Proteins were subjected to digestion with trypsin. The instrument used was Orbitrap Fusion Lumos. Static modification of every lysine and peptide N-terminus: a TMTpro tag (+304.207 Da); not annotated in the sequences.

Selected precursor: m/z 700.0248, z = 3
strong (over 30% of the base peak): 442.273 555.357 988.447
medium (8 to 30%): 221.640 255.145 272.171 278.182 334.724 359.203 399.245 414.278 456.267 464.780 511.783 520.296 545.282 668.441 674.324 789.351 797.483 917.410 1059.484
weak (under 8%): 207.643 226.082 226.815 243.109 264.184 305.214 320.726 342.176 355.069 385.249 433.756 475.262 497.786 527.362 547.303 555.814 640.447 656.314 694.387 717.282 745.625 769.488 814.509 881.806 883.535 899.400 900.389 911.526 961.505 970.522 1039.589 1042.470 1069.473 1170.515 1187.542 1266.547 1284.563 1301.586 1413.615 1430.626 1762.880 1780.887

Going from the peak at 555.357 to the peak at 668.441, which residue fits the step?
The gap amounts to 113.084; the matching residue is leucine or isoleucine (L/I) at residue mass 113.084.

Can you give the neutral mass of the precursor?
The value is 2097.053 Da, the product of (m/z − 1.00728) and 3.

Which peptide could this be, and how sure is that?
HILENQAAQDEWSPR
Probability: 0.99

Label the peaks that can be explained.
272.171: y2 | 359.203: y3 | 545.282: y4 | 674.324: y5 | 789.351: y6 | 917.410: y7 | 988.447: y8 | 1059.484: y9 | 1187.542: y10 | 1301.586: y11 | 1430.626: y12 | 442.273: b1 | 221.640: b1^2 | 555.357: b2 | 278.182: b2^2 | 668.441: b3 | 334.724: b3^2 | 797.483: b4 | 399.245: b4^2 | 911.526: b5 | 456.267: b5^2 | 1039.589: b6 | 520.296: b6^2 | 555.814: b7^2 | 255.145: y2-NH3 | 342.176: y3-NH3 | 656.314: y5-H2O | 899.400: y7-H2O | 900.389: y7-NH3 | 1170.515: y10-NH3 | 1284.563: y11-NH3 | 511.783: b6-NH3^2 | 547.303: b7-NH3^2 | 414.278: a1 | 527.362: a2 | 640.447: a3 | 769.488: a4 | 883.535: a5 | 243.109: internal NQ | 305.214: tag ion

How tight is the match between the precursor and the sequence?
theoretical_mz=700.0261; error=-1.8 ppm.

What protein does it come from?
NOL1/NOP2/Sun domain family member 4 (Bd1019, Q6MP46), residues 189 to 203.

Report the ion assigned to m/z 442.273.
The peak at m/z 442.273 is b1: the first residue (H), charge 1+.